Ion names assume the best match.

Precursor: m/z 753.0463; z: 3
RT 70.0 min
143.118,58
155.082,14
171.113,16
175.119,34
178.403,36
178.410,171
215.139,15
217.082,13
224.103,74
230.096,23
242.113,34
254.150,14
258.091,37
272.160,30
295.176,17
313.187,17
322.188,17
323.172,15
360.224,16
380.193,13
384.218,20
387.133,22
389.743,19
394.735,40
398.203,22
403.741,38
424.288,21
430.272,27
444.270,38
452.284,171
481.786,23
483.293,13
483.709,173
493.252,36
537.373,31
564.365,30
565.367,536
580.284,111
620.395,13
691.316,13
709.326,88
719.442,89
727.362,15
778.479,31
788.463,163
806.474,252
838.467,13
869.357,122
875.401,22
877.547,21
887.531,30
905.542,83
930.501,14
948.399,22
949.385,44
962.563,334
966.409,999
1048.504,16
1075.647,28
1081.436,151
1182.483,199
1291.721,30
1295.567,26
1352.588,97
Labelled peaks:
143.118,internal GI-CO
155.082,internal PG
171.113,internal GI
175.119,y1
215.139,internal IT
217.082,internal TD
224.103,internal PGS-H2O
230.096,internal PC(+57.02)-CO
242.113,internal PGS
254.150,internal GIT-H2O
258.091,internal PC(+57.02)
272.160,internal GIT
322.188,y2
387.133,internal PC(+57.02)E
398.203,internal PGSVG
424.288,a1
452.284,b1
483.709,y8^2
493.252,y4
537.373,a2
565.367,b2
580.284,y5
691.316,y6-H2O
709.326,y6
719.442,b4
778.479,a5
788.463,b5-H2O
806.474,b5
869.357,y7
877.547,a6
887.531,b6-H2O
905.542,b6
948.399,y8-H2O
949.385,y8-NH3
962.563,b7
966.409,y8
1075.647,b8
1081.436,y9
1182.483,y10
1291.721,b10
1295.567,y11
1352.588,y12
Candidate: (+304.21)-FLPGSVGITDPC(+57.02)ESGNFR [99%]
Chemical formula: C93[13C]7H154N24[15N]2O31S | Precursor mass error: +0.0 ppm | Share of listed intensity explained: 87% | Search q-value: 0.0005 | Protein match: Interleukin enhancer-binding factor 2 (ILF2, Q12905) | Neutral mass: 2256.117 Da | Specificity: one end was not made by the enzyme

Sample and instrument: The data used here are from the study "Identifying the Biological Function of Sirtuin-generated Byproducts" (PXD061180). The sample was taken from Homo sapiens. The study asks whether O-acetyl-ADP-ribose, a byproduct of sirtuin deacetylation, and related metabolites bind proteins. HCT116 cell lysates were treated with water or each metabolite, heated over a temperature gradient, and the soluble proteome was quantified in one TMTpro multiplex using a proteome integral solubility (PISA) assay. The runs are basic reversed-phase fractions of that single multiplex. The sample: strain: HCT116; material: cell lysate; extract: soluble fraction after 48-58 °C heat gradient; multiplexed treatments: water control, O-acetyl-ADP-ribose, ADP-ribose, nicotinamide, NAD, AMP (1 mM each). Protease used: trypsin. Tandem mass spectra were obtained on Orbitrap Fusion Lumos by means of HCD fragmentation.